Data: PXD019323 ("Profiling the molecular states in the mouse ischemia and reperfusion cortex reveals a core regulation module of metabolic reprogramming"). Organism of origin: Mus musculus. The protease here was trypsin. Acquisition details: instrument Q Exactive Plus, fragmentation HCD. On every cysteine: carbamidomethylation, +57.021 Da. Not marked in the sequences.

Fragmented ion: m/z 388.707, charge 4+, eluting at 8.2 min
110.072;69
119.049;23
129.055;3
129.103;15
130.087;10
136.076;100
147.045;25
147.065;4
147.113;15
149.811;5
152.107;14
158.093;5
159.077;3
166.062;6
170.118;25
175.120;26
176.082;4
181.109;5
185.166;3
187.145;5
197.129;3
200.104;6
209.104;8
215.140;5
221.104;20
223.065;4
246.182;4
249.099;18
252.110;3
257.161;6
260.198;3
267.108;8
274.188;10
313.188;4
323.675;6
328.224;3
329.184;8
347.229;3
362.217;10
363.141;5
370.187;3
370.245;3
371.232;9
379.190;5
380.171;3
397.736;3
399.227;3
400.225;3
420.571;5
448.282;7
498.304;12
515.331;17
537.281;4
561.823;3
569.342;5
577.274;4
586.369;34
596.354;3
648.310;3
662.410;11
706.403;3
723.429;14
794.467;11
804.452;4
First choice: YEHNK[+86.0368]AHAQLVR - 0.85
Modifications: hydroxyisobutyrylation on K5; Elemental formula: C68H106N22O20; Cleavages seen: 8 of 11; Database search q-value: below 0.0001; Precursor neutral mass: 1550.799 Da; Order not shown by the fragments: Y1-E2, N4-K5, Q9-L10
Identified fragments: {"imm. H": 110.072, "imm. Y": 136.076, "y1-17": 158.093, "y1": 175.120, "int AH-28": 181.109, "int AQ": 200.104, "int AH": 209.104, "int EH-18": 249.099, "int HN": 252.110, "y2-17": 257.161, "int EH": 267.108, "y2": 274.188, "int AQL": 313.188, "int NK[+86.0368]": 329.184, "y6^2": 362.217, "y3-17": 370.245, "y7^2": 397.736, "y10^3": 420.571, "y4-17": 498.304, "y4": 515.331, "int HNK[+86.0368]A": 537.281, "y9^2": 561.823, "y5-17": 569.342, "y5": 586.369, "y6-17": 706.403, "y6": 723.429, "y7": 794.467}